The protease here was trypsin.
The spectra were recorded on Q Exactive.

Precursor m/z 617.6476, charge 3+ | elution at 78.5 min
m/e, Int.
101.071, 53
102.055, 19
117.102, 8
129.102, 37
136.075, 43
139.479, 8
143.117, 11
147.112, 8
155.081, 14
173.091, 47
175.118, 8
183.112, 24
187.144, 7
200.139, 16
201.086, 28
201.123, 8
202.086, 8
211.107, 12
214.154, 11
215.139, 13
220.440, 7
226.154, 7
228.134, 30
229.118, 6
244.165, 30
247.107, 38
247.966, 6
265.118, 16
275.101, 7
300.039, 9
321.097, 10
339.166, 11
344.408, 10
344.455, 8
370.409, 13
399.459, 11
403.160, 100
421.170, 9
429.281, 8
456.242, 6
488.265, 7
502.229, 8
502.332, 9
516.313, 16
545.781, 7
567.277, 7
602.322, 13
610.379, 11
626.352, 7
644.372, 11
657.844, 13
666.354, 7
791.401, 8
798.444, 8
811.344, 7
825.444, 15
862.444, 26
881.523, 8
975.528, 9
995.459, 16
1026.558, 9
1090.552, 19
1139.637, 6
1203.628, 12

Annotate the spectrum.
147.112: y1
244.165: y2
429.281: y4
516.313: y5
644.372: y6
791.401: y7
862.444: y8
975.528: y9
488.265: y9(2+)
1090.552: y10
545.781: y10(2+)
1203.628: y11
602.322: y11(2+)
666.354: y12(2+)
421.170: b3
129.102: y1-H2O
226.154: y2-H2O
798.444: y8-CH4SO
1026.558: y10-CH4SO
1139.637: y11-CH4SO
657.844: y12-NH3(2+)
275.101: b2-H2O
403.160: b3-H2O
502.229: b4-H2O
102.055: a1
265.118: a2
200.139: internal QV-CO
201.123: internal LD-CO
228.134: internal QV
229.118: internal LD
456.242: internal VQLD
101.071: immonium Q
136.075: immonium Y

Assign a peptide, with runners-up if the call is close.
1) EYQVQLDIAM[+15.9949]QSGKPK (99%)

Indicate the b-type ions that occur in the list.
b3.